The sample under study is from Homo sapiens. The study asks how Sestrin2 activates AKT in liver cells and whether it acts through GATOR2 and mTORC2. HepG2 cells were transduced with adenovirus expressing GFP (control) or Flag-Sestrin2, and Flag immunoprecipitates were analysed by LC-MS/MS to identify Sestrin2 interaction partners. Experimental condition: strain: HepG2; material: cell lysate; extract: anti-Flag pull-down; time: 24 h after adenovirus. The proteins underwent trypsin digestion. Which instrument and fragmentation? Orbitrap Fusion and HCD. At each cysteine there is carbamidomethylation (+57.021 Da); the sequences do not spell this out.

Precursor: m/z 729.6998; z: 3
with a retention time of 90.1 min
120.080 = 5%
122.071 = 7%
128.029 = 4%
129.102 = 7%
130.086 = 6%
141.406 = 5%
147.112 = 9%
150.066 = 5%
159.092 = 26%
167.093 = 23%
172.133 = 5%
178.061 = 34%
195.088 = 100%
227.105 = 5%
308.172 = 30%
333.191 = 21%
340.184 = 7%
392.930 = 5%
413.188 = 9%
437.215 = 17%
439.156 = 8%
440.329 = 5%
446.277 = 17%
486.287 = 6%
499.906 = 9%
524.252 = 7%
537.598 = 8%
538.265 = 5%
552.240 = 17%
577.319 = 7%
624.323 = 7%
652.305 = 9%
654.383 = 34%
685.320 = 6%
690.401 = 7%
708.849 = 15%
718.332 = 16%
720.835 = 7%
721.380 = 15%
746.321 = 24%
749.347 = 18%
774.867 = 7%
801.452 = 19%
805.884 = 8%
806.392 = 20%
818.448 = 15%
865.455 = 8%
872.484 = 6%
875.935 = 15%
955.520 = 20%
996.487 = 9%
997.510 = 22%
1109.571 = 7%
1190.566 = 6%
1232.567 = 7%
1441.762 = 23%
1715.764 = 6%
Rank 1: GHLEN(deam)GHPELFHQLMLWK
Chance of being right: 98%
Modifications: deamidation on N5 | Calculated monoisotopic mass: 2186.0731 Da | Mass error: +2.0 ppm | Source protein: Gem-associated protein 5 (GEMIN5, Q8TEQ6) | Protein positions: 912-929 | Organism: Homo sapiens | Precursor neutral mass: 2186.078 Da
Explained peaks:
| m/z | ion |
|---|---|
| 120.080 | immonium F |
| 129.102 | y1-H2O |
| 130.086 | y1-NH3 |
| 147.112 | y1 |
| 159.092 | immonium W |
| 167.093 | a2 |
| 195.088 | b2 |
| 308.172 | b3 |
| 333.191 | y2 |
| 340.184 | PEL internal |
| 413.188 | b8-H2O++ |
| 437.215 | b4 |
| 439.156 | EN(deam)GH internal |
| 446.277 | y3 |
| 552.240 | b5 |
| 577.319 | y4 |
| 685.320 | b12++ |
| 690.401 | y5 |
| 721.380 | y11++ |
| 746.321 | b7 |
| 749.347 | b13++ |
| 805.884 | b14++ |
| 818.448 | y6 |
| 875.935 | y14++ |
| 955.520 | y7 |
| 1232.567 | b11 |
| 1441.762 | y11 |